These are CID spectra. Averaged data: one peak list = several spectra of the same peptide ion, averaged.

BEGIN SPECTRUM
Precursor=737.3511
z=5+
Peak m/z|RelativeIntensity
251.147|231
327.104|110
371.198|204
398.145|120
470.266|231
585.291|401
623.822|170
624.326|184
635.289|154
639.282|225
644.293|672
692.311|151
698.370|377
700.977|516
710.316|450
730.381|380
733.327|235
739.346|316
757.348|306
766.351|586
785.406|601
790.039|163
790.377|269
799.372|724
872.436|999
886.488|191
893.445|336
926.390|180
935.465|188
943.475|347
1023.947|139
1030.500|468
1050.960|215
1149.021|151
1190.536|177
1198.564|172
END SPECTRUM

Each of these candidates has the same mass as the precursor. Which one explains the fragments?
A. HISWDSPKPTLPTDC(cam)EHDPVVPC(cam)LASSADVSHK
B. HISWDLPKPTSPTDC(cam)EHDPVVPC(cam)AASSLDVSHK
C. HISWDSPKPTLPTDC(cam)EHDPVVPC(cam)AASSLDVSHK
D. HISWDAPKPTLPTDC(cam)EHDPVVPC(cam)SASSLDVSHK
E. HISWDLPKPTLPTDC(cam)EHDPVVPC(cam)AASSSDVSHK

D, which is HISWDAPKPTLPTDC(cam)EHDPVVPC(cam)SASSLDVSHK.

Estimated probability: 99%
Peak labels: 251.147 b2 | 371.198 y3 | 470.266 y4 | 585.291 y5 | 623.822 b11 2+ | 624.326 b11 2+ M+1 | 635.289 y12-H2O 2+ | 639.282 b5 | 644.293 y12 2+ | 692.311 b6-H2O | 698.370 y6 | 700.977 b18 3+ | 710.316 b6 | 733.327 b19 3+ | 766.351 b20 3+ | 785.406 y7 | 799.372 b21 3+ | 872.436 y8 | 935.465 b8 | 943.475 y9 | 1030.500 y10 | 1050.960 b18 2+ | 1149.021 b20 2+ | 1190.536 y11 | 1198.564 b21 2+